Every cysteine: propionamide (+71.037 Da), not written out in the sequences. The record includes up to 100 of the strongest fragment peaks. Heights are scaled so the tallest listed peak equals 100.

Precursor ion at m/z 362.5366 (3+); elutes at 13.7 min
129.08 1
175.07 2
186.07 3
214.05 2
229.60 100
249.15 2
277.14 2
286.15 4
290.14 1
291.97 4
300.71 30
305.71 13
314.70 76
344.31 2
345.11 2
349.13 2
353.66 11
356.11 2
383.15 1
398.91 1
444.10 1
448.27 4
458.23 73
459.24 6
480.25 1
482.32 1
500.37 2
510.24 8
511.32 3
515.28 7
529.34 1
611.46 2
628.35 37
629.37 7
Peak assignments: 175.07 [y1]; 229.60 [y4++]; 286.15 [y5++]; 305.71 [b6-H2O++]; 314.70 [b6++]; 458.23 [y4]; 459.24 [y4 isotope]; 515.28 [b5]; 628.35 [b6]; 629.37 [b6 isotope]
ID: VKESALPADR
Confidence in the match: 99%
Competing matches: none found
Modified residues: none; Monoisotopic mass: 1084.5877 Da; Precursor mass error: +0.3 ppm; Backbone bonds with an ion: 3 of 9; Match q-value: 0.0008; Stretches of unproven order: V1-A5, P7-D9

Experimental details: Sample conditions: run type: fraction series; organism: Methanosaeta and Candidatus Velamenicoccus archaeovorus (enrichment culture); material: cells; medium: methanogenic medium with limonene as carbon source; extract: 10 000 S pellet (10kS cells); fraction: gel slice 02. Proteins were cut into peptides with trypsin. Fragment spectra were generated by CID and measured on LTQ Orbitrap Velos. Fragments were measured at unit resolution, so match them within 0.5 m/z.